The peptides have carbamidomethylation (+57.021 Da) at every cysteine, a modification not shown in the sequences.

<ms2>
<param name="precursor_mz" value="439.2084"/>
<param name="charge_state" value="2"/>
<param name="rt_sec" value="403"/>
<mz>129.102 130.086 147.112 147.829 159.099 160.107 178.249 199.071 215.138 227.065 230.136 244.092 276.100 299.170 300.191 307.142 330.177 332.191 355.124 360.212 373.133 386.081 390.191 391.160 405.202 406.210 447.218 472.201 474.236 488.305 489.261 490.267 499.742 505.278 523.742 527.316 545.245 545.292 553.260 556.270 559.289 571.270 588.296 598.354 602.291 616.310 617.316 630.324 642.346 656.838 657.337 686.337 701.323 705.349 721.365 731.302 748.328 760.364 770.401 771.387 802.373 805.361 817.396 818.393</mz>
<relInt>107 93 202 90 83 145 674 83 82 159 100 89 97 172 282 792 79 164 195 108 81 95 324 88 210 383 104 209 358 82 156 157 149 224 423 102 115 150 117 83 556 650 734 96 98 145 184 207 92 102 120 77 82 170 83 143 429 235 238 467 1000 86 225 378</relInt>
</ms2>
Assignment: EDQVVCK
Match confidence: fairly high
Other contenders: none in contention
Modified residues: only the fixed ones; Elemental formula: C35H60N10O14S; Monoisotopic mass: 876.4011 Da; Precursor error: +1.3 ppm; Matched intensity: 39%; Bond coverage: 5 of 6; From protein: CD5 antigen-like (CD5L, O43866); Organism: Homo sapiens; Stretches of unproven order: E1-D2
Ion assignments: 307.142 = y2, 588.296 = c5, 571.270 = b5, 748.328 = c6, 406.210 = y3, 390.191 = z3, 505.278 = y4, 472.201 = b4, 147.112 = y1, 355.124 = b3-H2O, 617.316 = z5, 227.065 = b2-H2O, 490.267 = z4+H, 489.261 = z4, 616.310 = y5-NH3, 731.302 = b6, 553.260 = b5-H2O, 129.102 = y1-H2O, 130.086 = y1-NH3, 373.133 = b3

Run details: Origin (species): Homo sapiens. Sample details: material: blood plasma IgG; clinical group: healthy control. Digest: trypsin. How were the spectra acquired? On Orbitrap Fusion Lumos, using EThcD.